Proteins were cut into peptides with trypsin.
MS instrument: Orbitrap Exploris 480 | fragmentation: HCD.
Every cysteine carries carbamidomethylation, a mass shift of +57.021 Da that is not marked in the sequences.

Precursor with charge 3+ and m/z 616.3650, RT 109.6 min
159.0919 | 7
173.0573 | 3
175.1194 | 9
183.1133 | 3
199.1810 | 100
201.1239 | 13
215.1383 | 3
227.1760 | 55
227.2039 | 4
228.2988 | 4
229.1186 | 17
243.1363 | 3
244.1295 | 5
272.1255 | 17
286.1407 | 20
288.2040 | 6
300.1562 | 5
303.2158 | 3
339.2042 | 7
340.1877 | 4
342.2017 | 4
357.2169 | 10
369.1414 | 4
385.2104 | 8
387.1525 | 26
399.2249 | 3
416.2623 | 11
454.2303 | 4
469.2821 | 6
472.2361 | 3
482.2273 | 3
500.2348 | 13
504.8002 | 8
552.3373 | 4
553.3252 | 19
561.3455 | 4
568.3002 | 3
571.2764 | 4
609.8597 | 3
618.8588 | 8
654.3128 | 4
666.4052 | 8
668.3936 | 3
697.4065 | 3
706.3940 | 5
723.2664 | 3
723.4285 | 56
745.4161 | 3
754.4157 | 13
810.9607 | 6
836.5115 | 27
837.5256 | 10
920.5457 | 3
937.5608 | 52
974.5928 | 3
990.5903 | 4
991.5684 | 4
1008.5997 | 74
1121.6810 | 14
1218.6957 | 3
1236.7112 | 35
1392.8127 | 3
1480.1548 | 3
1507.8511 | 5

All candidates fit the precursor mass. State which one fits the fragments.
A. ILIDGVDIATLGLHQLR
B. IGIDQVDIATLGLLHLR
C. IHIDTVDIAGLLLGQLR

A, sequence ILIDGVDIATLGLHQLR.

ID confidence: 0.99
Annotated peaks:
mz,ion
199.1810,a2
1008.5997,y9
723.4285,y6
227.1760,b2
937.5608,y8
1236.7112,y11
836.5115,y7
387.1525,int(DGVD)
286.1407,int(IDG)
553.3252,y4
229.1186,int(ID)
272.1255,int(DGV)
1121.6810,y10
754.4157,y14 2+
201.1239,int(ID-CO)
416.2623,y3
175.1194,y1
504.8002,y9 2+
666.4052,y5
385.2104,int(IDGV)
618.8588,y11 2+
810.9607,y15 2+
469.2821,y8 2+
288.2040,y2
300.1562,int(DIA)
342.2017,int(LID)
561.3455,y10 2+
552.3373,y10-H2O 2+
990.5903,y9-H2O
991.5684,y9-NH3
668.3936,y12 2+
745.4161,y14-H2O 2+
173.0573,int(DG)
1392.8127,y13
399.2249,int(LIDG)
215.1383,int(TL)
1218.6957,y11-H2O
609.8597,y11-H2O 2+